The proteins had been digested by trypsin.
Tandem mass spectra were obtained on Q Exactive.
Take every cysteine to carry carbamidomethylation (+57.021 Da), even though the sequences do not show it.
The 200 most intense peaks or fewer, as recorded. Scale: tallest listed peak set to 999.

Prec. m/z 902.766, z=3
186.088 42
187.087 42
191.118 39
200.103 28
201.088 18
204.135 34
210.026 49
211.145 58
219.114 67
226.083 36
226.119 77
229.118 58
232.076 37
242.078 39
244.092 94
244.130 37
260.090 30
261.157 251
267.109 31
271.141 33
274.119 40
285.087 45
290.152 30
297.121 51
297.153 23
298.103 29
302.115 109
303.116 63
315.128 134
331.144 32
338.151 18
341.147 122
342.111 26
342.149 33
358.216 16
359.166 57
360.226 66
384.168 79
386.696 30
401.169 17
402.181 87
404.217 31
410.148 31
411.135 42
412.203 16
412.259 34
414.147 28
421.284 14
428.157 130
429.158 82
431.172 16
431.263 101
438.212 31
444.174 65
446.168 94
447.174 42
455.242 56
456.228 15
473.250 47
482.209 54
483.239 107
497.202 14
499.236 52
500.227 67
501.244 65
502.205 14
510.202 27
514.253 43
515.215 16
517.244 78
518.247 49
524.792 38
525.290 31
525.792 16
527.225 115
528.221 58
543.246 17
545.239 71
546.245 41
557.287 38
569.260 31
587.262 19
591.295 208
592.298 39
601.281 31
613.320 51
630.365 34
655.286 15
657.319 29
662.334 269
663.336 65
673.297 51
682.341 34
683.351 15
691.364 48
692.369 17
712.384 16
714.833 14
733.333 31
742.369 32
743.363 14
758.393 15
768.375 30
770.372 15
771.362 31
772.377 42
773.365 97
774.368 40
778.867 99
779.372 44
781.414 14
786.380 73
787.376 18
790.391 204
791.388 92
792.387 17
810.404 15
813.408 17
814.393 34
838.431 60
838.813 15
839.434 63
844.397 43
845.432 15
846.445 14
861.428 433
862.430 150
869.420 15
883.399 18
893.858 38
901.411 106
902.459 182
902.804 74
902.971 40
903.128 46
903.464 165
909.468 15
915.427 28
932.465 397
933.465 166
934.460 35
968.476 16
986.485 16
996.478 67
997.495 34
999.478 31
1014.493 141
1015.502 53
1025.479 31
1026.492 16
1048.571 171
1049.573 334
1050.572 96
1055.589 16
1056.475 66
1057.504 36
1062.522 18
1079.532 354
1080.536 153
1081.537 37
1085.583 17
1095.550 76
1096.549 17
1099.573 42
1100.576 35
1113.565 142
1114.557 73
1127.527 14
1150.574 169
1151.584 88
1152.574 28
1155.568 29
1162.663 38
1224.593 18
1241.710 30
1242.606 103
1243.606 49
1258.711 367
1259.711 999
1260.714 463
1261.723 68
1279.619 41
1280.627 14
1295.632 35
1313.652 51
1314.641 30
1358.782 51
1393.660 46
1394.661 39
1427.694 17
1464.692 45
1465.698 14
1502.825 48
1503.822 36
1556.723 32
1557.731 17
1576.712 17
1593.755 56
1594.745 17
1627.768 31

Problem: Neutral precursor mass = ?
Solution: Multiplying (m/z − 1.00728) by 3 gives a neutral mass of 2705.276 Da.

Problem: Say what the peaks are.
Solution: 861.428 y8, 932.465 y9, 1079.532 y10, 662.334 y6, 261.157 y2, 591.295 y5, 790.391 y7, 1150.574 y11, 933.465 y9 iso1, 1080.536 y10 iso1, 862.430 y8 iso1, 1113.565 b11, 1014.493 b10, 483.239 b5-H2O, 1242.606 b12, 431.263 y4, 773.365 y7-NH3, 244.092 NE internal, 791.388 y7 iso1, 1151.584 y11 iso1, 402.181 b4, 384.168 b4-H2O, 1095.550 b11-H2O, 786.380 b8, 219.114 AF internal, 996.478 b10-H2O, 360.226 y3, 444.174 EANE internal, 501.244 b5, 663.336 y6 iso1, 303.116 ACA internal, 229.118 DL internal, 1015.502 b10 iso1, 673.297 b7, 1313.652 b13, 1243.606 b12 iso1, 473.250 a5, 1393.660 y13, 1464.692 y14, 844.397 y8-NH3, 186.088 AN internal, 1279.619 y12, 774.368 y7-NH3 iso1, 274.119 WS internal, 592.298 y5 iso1, 191.118 AF-CO internal, 1394.661 y13 iso1, 244.130 y2-NH3, 1081.537 y10 iso2, 232.076 AC internal, 226.083 NE-H2O internal, 934.460 y9 iso2, 1295.632 b13-H2O, 271.141 AAQ internal, 331.144 GWS internal, 1556.723 b15, 1627.768 b16, 768.375 b8-H2O, 290.152 AFA internal, 200.103 AQ internal, 201.088 EA internal, 883.399 b9-H2O, 1224.593 b12-H2O, 792.387 y7 iso2, 1427.694 b14, 401.169 GDLD internal, 1557.731 b15 iso1, 1096.549 b11-H2O iso1, 1576.712 y15-NH3, 431.172 AQAC internal, 655.286 b7-H2O, 1280.627 y12 iso1, 1465.698 y14 iso1

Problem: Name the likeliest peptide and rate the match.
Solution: AGWSVGDLDLVEANEAFAAQACAVNK
Match confidence: almost certain, 99%
Looks chimeric with: WDGSVPLPIFSTVAEGK, 2+, precursor 901.97. Ions: 204.135 y2, 302.115 b2, 404.217 y4, 446.168 b4, 545.239 b5, 691.364 y7, 838.431 y8, 1048.571 y10, 1258.711 y12